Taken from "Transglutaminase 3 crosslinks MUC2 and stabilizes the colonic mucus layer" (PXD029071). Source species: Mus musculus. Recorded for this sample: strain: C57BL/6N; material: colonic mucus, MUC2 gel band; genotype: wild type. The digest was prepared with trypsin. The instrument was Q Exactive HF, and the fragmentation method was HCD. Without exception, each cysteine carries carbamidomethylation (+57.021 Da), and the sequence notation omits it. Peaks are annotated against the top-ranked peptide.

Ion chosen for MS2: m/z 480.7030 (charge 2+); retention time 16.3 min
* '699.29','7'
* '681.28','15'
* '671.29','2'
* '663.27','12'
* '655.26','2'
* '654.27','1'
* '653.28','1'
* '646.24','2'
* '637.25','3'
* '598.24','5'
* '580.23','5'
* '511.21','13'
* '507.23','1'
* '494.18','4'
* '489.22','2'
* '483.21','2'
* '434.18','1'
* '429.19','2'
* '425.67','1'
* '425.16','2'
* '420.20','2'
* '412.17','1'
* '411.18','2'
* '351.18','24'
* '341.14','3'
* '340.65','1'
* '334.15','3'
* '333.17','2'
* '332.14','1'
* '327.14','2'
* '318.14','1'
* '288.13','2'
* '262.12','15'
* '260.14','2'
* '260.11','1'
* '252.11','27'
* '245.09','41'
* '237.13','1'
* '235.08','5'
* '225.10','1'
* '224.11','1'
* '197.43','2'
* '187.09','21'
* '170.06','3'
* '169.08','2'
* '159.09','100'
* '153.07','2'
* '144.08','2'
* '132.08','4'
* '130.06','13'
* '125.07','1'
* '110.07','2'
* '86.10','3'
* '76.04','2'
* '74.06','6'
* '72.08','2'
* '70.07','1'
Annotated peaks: 72.08 is Imm-V | 74.06 is Imm-T | 76.04 is y1 | 110.07 is Imm-H | 159.09 is Imm-W | 224.11 is a2 | 235.08 is b2-NH3 | 237.13 is int HV | 252.11 is b2 | 260.11 is int VC | 260.14 is int TW-CO | 262.12 is y2 | 288.13 is int TW | 333.17 is b3-H2O | 334.15 is b3-NH3 | 341.14 is b6-H2O²⁺ | 351.18 is b3 | 434.18 is b7-H2O²⁺ | 483.21 is a4 | 494.18 is b4-NH3 | 511.21 is b4 | 580.23 is b5-H2O | 598.24 is b5 | 671.29 is a6 | 681.28 is b6-H2O | 699.29 is b6
Peptide candidates: {"NHVCSTWG": "99%"}
Modifications: only the fixed ones
Mass error: -0.5 ppm
Measured neutral mass: 959.391 Da
Termini: one end was not made by the enzyme
Order not fixed by the main ion series: N1-H2